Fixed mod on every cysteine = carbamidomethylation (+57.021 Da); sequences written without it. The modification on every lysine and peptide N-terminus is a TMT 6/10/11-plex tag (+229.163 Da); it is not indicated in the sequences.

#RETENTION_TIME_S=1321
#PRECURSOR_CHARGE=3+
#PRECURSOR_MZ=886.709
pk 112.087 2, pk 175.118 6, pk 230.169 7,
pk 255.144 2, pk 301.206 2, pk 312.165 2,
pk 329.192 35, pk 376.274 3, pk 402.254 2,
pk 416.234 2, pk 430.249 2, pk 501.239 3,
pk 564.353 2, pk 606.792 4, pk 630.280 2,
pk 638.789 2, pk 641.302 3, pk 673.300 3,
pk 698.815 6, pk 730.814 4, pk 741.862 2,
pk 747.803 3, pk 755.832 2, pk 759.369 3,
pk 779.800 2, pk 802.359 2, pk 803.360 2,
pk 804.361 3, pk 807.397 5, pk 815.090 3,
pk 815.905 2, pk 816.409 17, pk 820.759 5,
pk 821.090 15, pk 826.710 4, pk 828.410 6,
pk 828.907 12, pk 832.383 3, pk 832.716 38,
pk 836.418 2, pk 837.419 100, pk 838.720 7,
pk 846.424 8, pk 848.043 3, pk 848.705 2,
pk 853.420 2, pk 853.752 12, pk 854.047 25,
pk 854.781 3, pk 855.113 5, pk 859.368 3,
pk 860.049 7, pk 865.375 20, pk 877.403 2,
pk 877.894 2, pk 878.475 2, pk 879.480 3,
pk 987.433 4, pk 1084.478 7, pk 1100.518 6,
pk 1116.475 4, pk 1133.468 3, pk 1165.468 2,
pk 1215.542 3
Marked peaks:
- y1 +R, 175.118
- y3 +GP, 329.192
- y5 +GD, 501.239
- y6 +E, 630.280
- y9 +VEE, 987.433
- y10 +I, 1100.518
- y11 +D, 1215.542
- b1 +A, 301.206
- b2 +E, 430.249
- b9(2+), 638.789
- b11(2+) +S[Phospho]D, 779.800
- b18(2+), 1165.468
- y2-17, 255.144
- y3-17, 312.165
- b10-98(2+), 673.300
- b11-98(2+), 730.814
- b18-98(2+), 1116.475
- a2, 402.254
- precursor-98(3+), 854.047
- precursor-64(3+), 865.375
- imm. R-17, 112.087
- cleaved tag, 230.169
Best match: AEM[Oxidation]ANNERDS[Phospho]DIVEEEGDGPR
How sure: 99%
Competing matches: none close
Mods: oxidation on M3 and phosphorylation on S10; Formula: C99[13C]4H166N30[15N]O47PS; Backbone bonds with an ion: 10 of 20; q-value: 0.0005; From protein: Arginine/serine-rich protein PNISR isoform X1 (pnisr, A0AC58HGZ0); Neutral mass: 2657.105 Da; Residues the ladder does not order: M3-D9, V13-E15, G17-D18, G19-P20

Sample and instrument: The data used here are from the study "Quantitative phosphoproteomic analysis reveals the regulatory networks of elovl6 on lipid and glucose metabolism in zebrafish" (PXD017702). Source organism: Danio rerio. The sample: material: liver; extract: IMAC phosphopeptide enrichment; tmt mix: wild type and elovl6 knockout livers. Proteolysis: trypsin. MS instrument: Q Exactive Plus | fragmentation: HCD.